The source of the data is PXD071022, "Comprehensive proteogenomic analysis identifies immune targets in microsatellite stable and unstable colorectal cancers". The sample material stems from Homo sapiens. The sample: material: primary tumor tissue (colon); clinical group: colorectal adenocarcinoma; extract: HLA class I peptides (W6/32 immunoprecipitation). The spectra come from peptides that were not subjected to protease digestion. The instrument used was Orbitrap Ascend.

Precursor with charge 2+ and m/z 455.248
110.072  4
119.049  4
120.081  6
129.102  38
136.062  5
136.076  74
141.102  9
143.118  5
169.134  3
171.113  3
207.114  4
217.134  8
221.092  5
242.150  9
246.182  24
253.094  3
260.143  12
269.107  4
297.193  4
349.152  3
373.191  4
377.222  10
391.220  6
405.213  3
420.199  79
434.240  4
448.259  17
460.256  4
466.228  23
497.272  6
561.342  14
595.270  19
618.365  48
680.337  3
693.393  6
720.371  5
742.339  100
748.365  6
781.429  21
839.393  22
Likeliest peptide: GAYGLAMKV (confidence 0.99)
Mods: none | Elemental formula: C41H68N10O11S | Calculated mass: 908.4790 Da | Cleavages seen: 6 of 8 | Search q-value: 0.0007 | Neutral mass: 908.481 Da | Order taken from the database: G1-A2, K8-V9
Peaks accounted for: y2 at 246.182, y3 at 377.222, y4 at 448.259, y5 at 561.342, y6 at 618.365, y7 at 781.429, y7^2 at 391.220, b4 at 349.152, int. GLA at 242.150, int. GLAM at 373.191, int. AYGL at 405.213, Imm-Y at 136.076